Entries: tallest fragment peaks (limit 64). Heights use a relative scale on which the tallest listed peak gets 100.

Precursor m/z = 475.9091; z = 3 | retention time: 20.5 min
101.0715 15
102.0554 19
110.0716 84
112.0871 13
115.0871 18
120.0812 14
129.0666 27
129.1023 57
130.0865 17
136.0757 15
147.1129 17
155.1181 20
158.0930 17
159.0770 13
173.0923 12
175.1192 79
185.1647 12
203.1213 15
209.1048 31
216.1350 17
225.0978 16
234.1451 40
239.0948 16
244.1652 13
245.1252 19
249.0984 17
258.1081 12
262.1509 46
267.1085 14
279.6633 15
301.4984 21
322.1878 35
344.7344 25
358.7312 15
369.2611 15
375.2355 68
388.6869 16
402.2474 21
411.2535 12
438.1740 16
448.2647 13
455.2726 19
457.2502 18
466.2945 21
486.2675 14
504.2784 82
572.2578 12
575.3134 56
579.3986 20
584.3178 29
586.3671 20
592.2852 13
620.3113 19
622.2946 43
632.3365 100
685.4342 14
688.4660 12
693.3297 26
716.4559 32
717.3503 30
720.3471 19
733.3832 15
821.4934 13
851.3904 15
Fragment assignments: {"175.1192": "y1", "262.1509": "y2", "375.2355": "y3", "504.2784": "y4", "575.3134": "y5", "632.3365": "y6", "733.3832": "y7", "322.1878": "b3", "622.2946": "b7", "693.3297": "b8", "158.0930": "y1-NH3", "245.1252": "y2-NH3", "486.2675": "y4-H2O", "388.6869": "b9-H2O^2+", "101.0715": "internal AG-CO", "129.0666": "internal AG", "159.0770": "internal TG", "173.0923": "internal AT", "209.1048": "internal AH", "258.1081": "internal GAE", "102.0554": "E immonium", "110.0716": "H immonium", "112.0871": "R-NH3 immonium"}
Putative peptide: IAHAGGDATGAEISR
Confidence: confident, 99%
Modifications: none
Explained intensity: 52%
Bonds covered: 9 of 14
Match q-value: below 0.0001
Protein: L-aspartate oxidase (OGH68_20535, A0ABY6IA87)
Location: 135-149
Protein's organism: Streptomyces peucetius
Neutral mass: 1424.705 Da
Order not fixed by the main ion series: I1-H3, A4-D7

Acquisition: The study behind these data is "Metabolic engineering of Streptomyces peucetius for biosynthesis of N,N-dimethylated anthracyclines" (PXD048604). The origin of the sample is Streptomyces peucetius subsp. caesius. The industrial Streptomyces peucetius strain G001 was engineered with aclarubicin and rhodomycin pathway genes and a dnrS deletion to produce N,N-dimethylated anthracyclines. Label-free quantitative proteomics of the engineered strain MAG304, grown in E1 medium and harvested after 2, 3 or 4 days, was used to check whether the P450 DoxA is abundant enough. The protein sample was treated with trypsin for digestion. Precursors were fragmented using HCD; instrument: Q Exactive HF.